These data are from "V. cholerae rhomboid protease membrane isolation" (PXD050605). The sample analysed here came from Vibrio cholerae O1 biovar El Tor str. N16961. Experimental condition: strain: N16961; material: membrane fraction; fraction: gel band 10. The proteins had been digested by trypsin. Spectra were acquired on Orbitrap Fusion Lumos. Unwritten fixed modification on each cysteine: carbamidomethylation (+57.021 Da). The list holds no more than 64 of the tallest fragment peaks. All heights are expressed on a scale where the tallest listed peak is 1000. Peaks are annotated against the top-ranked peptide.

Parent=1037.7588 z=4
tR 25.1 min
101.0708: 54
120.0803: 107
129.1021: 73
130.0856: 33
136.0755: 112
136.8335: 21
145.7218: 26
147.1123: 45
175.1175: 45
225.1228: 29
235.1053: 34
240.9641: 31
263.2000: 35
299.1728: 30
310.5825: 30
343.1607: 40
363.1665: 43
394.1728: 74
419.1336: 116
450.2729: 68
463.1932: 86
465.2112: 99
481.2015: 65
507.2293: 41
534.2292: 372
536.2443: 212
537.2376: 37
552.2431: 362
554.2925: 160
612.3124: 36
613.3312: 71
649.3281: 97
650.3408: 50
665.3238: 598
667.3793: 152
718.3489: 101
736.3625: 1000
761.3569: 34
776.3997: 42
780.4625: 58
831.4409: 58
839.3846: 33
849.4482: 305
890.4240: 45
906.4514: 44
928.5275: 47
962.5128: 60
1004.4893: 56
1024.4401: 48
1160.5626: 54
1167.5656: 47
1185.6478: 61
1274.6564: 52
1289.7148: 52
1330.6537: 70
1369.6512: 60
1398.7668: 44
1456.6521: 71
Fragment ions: immonium Y at 136.08, immonium F at 120.08, y1-H2O at 129.10, y12 at 1456.65, y5 at 613.33, b12 at 1330.65, y4 at 450.27, y8 at 1004.49, b10 at 1160.56, immonium Q at 101.07, y9 at 1167.57, y1 at 147.11, y7 at 890.42, y6 at 776.40, y1-NH3 at 130.09
Peptide: TGVNYFHIIDLGVADLVPFAGISYQSSDYNNYYFGVK picked at isotope +1
Conf.: 80%
Also possible: TGVN[Deamidated]YFHIIDLGVADLVPFAGISYQSSDYNNYYFGVK - 5%
Either deamidation, or the instrument picked a heavier isotope.
Protein match: Outer membrane protein OmpV (ompV, P06111)
Location: 151-187
Taxon: Vibrio cholerae
Measured neutral mass: 4147.006 Da (M+1 peak)